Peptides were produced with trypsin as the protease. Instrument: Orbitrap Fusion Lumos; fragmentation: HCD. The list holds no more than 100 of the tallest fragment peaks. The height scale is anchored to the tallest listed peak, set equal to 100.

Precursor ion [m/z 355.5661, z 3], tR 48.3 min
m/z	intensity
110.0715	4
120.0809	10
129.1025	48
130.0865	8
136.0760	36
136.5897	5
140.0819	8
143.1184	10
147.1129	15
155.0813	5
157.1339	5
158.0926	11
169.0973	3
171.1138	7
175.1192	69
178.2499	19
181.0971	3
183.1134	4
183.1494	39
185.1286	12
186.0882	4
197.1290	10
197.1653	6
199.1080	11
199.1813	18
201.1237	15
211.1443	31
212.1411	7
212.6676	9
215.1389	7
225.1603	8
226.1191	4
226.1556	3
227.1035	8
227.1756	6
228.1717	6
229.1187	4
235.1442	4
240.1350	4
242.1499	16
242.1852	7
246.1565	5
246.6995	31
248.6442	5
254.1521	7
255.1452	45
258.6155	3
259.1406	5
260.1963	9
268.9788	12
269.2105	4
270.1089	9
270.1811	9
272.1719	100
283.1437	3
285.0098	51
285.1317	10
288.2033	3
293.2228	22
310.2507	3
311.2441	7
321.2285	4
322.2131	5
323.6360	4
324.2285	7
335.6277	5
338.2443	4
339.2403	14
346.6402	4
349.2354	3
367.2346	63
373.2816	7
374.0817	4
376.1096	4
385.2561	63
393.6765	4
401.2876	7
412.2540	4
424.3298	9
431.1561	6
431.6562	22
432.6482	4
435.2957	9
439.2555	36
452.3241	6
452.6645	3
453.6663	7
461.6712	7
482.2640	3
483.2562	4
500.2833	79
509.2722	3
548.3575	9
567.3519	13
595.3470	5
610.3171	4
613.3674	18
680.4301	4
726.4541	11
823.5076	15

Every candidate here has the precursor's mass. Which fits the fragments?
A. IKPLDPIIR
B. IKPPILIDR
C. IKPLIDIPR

IKPLIDIPR, choice C.

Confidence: very strong, 99%
Identified fragments: 175.1192 -> y1 +R; 272.1719 -> y2 +P; 136.5897 -> y2^2; 385.2561 -> y3 +I; 500.2833 -> y4 +D; 613.3674 -> y5 +I; 726.4541 -> y6 +L; 823.5076 -> y7 +P; 412.2540 -> y7^2; 242.1852 -> b2 +IK; 339.2403 -> b3 +P; 452.3241 -> b4 +L; 680.4301 -> b6 +ID; 158.0926 -> y1-NH3; 255.1452 -> y2-NH3; 483.2562 -> y4-NH3; 225.1603 -> b2-NH3; 321.2285 -> b3-H2O; 322.2131 -> b3-NH3; 435.2957 -> b4-NH3; 311.2441 -> a3; 424.3298 -> a4; 324.2285 -> internal-PLI; 439.2555 -> internal-PLID